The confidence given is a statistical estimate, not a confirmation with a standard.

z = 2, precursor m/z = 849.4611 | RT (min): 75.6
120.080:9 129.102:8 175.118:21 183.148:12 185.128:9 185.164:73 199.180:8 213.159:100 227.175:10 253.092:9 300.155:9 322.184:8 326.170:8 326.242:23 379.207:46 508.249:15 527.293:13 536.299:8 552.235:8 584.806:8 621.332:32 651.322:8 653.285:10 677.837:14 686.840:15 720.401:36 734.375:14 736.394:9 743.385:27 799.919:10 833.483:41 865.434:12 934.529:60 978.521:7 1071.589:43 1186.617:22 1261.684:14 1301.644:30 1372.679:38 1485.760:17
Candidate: VLLADDHTLVLEGFR
Chance of being right: 0.99
Close rivals: nothing close
Modified residues: none; Molecular formula: C77H124N20O23; Calculated mass: 1696.9148 Da; Precursor error: -4.2 ppm; Matched intensity: 92%; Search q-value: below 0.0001; Species: Nitrospira moscoviensis; Precursor neutral mass: 1696.908 Da; Order not fixed by the main ion series: none
Ion assignments:
120.080 9 immonium F
129.102 8 none
175.118 21 y1
183.148 12 none
185.128 9 int LA
185.164 73 a2
199.180 8 int LL-CO
213.159 100 b2
227.175 10 int LL
253.092 9 int DH
300.155 9 int LAD
322.184 8 y2
326.170 8 none
326.242 23 b3
379.207 46 y3
508.249 15 y4
527.293 13 y9-H2O²⁺
536.299 8 y9²⁺
552.235 8 none
584.806 8 y10-H2O²⁺
621.332 32 y5
651.322 8 y11²⁺
653.285 10 none
677.837 14 y12-H2O²⁺
686.840 15 y12²⁺
720.401 36 y6
734.375 14 y13-H2O²⁺
736.394 9 none
743.385 27 y13²⁺
799.919 10 y14²⁺
833.483 41 y7
865.434 12 b8
934.529 60 y8
978.521 7 b9
1071.589 43 y9
1186.617 22 y10
1261.684 14 none
1301.644 30 y11
1372.679 38 y12
1485.760 17 y13

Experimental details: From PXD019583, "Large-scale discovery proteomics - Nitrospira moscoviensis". Material from Nitrospira moscoviensis was analysed. Recorded for this sample: run type: fraction series; strain: M-1; genome: NZ_CP011801.1; material: cells; medium: NOB mineral salts medium with nitrite; setting: membrane bioreactor, steady state; extract: soluble protein fraction, high pH reversed-phase fractionated; fraction: high pH fraction 6. Digestion: trypsin. Data were collected on Q Exactive.